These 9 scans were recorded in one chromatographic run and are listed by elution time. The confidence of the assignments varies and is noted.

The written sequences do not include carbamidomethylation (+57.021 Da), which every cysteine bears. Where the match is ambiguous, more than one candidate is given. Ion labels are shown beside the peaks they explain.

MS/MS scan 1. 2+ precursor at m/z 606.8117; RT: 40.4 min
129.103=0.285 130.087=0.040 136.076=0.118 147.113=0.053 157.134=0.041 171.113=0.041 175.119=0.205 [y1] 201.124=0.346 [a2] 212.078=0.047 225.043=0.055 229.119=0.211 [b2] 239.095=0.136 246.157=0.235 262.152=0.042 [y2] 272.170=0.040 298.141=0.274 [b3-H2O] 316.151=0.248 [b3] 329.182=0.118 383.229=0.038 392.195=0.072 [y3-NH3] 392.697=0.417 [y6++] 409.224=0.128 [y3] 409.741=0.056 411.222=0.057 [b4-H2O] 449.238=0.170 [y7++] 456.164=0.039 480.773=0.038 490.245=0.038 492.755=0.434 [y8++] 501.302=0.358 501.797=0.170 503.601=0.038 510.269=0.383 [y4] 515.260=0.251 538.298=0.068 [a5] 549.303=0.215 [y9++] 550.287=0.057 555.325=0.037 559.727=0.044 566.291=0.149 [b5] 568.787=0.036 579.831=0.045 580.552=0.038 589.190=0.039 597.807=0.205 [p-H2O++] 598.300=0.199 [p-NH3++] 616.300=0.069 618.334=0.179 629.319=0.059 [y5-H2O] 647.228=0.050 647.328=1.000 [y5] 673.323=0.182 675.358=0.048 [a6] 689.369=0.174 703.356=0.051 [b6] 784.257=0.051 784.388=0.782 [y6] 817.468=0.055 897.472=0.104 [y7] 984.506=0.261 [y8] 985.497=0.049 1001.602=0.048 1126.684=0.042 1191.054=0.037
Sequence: DLSIHHTFSR (confidence 99%)
Matched intensity: 64%

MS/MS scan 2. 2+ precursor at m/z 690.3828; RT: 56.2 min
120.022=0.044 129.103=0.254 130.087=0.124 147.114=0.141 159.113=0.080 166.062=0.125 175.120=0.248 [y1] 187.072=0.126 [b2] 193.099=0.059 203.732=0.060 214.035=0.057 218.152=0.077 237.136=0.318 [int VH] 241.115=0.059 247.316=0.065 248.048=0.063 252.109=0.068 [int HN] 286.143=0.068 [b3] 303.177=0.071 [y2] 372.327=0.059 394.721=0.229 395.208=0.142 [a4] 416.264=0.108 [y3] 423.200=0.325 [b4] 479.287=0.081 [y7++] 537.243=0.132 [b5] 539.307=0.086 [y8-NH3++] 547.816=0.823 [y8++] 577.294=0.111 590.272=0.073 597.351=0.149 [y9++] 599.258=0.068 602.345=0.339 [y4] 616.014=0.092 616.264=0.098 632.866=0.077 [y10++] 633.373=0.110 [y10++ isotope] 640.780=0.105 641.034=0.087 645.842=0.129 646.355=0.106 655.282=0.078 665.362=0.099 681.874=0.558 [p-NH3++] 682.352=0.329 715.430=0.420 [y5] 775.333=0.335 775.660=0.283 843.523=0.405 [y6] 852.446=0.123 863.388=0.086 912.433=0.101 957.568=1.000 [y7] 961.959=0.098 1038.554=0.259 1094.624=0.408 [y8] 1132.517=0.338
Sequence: DAVHNKLWLQR (confidence 99%)
Matched intensity: 57%

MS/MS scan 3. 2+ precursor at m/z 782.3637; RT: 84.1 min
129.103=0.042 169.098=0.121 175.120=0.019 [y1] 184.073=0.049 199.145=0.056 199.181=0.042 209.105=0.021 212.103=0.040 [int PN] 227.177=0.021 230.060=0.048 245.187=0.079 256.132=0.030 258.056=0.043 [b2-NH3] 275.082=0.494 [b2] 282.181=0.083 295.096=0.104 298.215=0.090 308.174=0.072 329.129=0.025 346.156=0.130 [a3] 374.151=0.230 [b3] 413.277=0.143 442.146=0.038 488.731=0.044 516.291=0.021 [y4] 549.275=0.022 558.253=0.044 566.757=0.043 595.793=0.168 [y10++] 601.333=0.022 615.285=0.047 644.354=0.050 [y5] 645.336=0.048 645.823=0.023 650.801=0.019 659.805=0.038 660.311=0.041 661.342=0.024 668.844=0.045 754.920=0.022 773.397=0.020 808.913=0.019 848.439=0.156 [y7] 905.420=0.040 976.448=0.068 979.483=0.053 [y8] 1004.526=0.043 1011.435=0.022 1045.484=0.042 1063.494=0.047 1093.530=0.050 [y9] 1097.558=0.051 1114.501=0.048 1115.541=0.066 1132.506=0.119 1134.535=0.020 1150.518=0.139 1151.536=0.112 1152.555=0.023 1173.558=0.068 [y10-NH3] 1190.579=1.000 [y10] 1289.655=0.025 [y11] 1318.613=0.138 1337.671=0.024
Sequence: CNVPNMGFQNQVR (confidence 99%)
Matched intensity: 50%

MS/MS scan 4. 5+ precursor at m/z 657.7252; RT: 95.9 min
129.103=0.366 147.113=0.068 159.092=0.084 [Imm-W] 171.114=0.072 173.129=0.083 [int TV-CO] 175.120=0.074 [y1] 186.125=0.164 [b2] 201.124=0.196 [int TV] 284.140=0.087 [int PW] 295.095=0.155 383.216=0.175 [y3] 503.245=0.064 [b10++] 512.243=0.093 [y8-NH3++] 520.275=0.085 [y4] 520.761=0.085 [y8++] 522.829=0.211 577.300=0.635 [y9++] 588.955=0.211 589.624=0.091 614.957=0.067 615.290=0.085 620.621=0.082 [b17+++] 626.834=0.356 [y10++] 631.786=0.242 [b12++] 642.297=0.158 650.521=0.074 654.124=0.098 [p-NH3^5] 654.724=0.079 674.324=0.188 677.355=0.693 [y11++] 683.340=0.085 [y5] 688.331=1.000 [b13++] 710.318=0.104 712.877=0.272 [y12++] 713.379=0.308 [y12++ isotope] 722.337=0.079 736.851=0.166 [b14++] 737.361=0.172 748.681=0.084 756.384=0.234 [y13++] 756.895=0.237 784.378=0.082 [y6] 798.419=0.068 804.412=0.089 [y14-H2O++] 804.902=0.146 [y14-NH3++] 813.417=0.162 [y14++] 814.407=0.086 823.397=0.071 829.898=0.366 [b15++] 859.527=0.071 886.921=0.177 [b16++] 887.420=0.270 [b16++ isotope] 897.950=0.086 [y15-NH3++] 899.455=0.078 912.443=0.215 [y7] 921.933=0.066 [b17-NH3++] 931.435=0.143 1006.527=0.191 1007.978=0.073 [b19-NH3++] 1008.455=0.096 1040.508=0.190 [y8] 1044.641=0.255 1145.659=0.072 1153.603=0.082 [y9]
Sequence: GKASTDTMGRPCLPWNSATVLQQTYHAHR picked at isotope +1 (confidence 90%)
Matched intensity: 67%

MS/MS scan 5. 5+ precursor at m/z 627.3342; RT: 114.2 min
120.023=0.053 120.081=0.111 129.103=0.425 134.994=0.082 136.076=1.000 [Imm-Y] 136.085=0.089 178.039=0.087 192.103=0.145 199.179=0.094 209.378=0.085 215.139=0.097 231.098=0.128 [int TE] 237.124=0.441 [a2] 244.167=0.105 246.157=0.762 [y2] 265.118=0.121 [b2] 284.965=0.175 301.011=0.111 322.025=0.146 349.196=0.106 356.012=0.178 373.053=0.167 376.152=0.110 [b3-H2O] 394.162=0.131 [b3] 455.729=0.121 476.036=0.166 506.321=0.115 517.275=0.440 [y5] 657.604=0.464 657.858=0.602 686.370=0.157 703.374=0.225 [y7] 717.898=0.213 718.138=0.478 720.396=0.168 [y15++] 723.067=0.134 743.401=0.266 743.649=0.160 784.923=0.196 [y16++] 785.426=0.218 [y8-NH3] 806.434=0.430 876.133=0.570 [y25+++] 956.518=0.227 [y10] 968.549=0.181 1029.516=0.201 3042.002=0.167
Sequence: YTELPYGREDVLKEAVANKGPVSVGVDAR (confidence 90%)
Matched intensity: 44%

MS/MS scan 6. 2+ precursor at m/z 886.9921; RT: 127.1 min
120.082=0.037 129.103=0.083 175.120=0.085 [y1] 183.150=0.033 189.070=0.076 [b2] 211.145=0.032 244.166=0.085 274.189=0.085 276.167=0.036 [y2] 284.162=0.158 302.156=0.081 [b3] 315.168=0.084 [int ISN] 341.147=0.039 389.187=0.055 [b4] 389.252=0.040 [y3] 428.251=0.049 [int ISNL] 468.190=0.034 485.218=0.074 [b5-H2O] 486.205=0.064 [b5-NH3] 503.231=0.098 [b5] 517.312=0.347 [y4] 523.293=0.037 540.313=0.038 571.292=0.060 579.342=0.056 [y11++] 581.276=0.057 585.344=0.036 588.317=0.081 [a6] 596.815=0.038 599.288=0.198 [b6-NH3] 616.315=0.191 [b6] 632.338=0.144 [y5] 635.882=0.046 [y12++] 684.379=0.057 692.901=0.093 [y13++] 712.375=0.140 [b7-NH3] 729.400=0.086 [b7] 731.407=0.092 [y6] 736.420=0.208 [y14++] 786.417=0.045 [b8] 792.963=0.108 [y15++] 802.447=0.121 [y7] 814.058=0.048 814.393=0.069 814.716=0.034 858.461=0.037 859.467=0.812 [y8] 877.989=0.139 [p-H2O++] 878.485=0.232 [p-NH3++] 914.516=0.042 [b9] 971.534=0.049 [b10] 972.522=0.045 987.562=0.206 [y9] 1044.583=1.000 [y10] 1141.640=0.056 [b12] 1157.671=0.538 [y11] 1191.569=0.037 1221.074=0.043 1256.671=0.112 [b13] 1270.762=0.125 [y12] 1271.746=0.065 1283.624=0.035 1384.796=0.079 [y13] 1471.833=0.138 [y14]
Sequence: GMISNLLGKGAVDQLTR (confidence 99%)
Matched intensity: 82%

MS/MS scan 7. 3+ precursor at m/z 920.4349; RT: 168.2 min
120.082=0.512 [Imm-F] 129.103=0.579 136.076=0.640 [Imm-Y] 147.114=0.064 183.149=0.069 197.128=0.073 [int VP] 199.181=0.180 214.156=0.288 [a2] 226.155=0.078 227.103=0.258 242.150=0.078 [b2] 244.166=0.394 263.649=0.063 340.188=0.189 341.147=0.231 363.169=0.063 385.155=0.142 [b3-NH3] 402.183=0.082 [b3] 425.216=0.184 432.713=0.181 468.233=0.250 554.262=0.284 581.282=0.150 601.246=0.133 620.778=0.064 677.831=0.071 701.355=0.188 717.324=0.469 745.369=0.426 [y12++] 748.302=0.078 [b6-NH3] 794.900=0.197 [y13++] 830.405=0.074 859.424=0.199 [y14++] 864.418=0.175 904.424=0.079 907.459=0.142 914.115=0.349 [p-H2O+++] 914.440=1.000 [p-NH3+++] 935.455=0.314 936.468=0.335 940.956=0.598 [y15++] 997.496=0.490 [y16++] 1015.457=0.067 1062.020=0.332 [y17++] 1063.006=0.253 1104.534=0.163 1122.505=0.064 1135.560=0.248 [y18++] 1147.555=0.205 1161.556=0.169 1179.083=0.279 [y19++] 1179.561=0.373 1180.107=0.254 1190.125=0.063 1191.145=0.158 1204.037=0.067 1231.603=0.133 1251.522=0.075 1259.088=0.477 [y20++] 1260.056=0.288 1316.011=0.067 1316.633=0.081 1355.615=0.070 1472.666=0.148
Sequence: QLCSFEIYEVPWEDRMSLVNSR picked at isotope +1 (confidence 55%) or Q[+0.9840]LCSFEIYEVPWEDRMSLVNSR (confidence 35%)
Deamidation and a 13C precursor both add about 1 Da.

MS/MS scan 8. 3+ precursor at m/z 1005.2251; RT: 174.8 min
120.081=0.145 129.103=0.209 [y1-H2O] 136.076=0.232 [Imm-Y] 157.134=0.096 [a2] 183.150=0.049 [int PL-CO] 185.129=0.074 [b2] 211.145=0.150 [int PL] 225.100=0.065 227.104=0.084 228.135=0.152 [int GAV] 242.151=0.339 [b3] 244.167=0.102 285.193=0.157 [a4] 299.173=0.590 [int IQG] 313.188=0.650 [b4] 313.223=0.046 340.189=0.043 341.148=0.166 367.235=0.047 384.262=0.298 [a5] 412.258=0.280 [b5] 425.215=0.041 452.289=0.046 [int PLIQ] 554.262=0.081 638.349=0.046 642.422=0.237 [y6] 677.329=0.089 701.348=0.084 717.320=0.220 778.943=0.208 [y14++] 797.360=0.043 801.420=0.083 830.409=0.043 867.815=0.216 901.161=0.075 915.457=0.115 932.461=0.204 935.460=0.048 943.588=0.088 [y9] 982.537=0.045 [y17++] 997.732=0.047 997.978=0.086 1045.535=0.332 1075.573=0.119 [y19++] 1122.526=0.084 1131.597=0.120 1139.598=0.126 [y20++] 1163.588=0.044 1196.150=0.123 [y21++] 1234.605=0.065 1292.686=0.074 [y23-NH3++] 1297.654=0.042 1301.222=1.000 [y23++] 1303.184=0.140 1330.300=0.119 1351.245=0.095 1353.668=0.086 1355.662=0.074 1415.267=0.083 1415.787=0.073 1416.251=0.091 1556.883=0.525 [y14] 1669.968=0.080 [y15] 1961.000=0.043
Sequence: AIGAVPLIQGEYMIPCEKVSTLPAITLK picked at isotope +1 (confidence 90%)
Matched intensity: 62%

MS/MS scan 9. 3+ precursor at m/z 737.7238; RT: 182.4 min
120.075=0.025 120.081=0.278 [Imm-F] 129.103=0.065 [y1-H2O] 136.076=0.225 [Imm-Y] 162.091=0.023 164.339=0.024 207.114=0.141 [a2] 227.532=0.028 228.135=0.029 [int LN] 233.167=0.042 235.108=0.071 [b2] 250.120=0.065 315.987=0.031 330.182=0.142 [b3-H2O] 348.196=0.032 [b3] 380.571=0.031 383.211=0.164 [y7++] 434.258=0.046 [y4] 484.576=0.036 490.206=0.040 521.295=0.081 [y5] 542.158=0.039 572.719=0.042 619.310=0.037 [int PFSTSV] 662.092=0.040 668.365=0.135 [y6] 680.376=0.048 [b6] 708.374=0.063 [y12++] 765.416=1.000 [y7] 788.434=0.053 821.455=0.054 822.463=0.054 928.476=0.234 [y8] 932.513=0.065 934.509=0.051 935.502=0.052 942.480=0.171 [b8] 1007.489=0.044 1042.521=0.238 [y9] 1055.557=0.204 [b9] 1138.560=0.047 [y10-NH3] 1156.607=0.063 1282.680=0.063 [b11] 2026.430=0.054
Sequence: FSIFGKDFLLNYPFSTSVK picked at isotope +1 (confidence 90%)
Matched intensity: 79%

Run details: This one is from Homo sapiens. The study compares the secreted proteins (secretome) of parental MDA-MB-231 breast cancer cells and a bone-tropic subclone (1833). Both were grown under normoxia or hypoxia for 24 h. Conditioned media were analysed by label-free proteomics (two repeats) and by SILAC with standard and reverse labelling (two repeats). Protein digestion was performed with trypsin. Fragment ions were generated by HCD.